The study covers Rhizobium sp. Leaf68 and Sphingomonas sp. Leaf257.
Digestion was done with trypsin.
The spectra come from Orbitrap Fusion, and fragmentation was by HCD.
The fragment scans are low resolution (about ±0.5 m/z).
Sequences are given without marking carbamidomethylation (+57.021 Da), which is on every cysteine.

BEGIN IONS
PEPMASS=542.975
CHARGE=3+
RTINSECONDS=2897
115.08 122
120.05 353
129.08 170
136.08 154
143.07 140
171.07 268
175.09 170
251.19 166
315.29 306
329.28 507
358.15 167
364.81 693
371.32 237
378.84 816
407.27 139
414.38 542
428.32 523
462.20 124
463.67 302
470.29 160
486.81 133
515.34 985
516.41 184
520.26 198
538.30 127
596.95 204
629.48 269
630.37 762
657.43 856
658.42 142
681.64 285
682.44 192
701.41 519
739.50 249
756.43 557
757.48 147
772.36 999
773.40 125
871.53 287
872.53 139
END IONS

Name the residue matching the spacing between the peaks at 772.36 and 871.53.
The separation is 99.17, consistent with valine (V) at residue mass 99.07.

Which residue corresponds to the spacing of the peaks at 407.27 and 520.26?
A residue mass of 113.08, that of leucine or isoleucine (L/I), matches the observed gap of 112.99.

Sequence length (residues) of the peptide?
16 amino acid residues.

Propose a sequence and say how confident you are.
LGVHIHVVAADGSPVR
Match confidence: 99%

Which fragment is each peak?
  143.07 a2
  171.07 b2
  175.09 y1
  329.28 b6^2+
  371.32 y3
  378.84 b7^2+
  407.27 b4
  428.32 b8^2+
  463.67 b9^2+
  515.34 y5
  516.41 y5 isotope
  520.26 b5
  630.37 y6
  657.43 b6
  658.42 b6 isotope
  701.41 y7
  756.43 b7
  772.36 y8
  773.40 y8 isotope
  871.53 y9
  872.53 y9 isotope

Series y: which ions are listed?
y1, y3, y5, y6, y7, y8 and y9.

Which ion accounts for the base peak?
The identity of the m/z 772.36 peak is y8: the last 8 residues (AADGSPVR), charge 1+.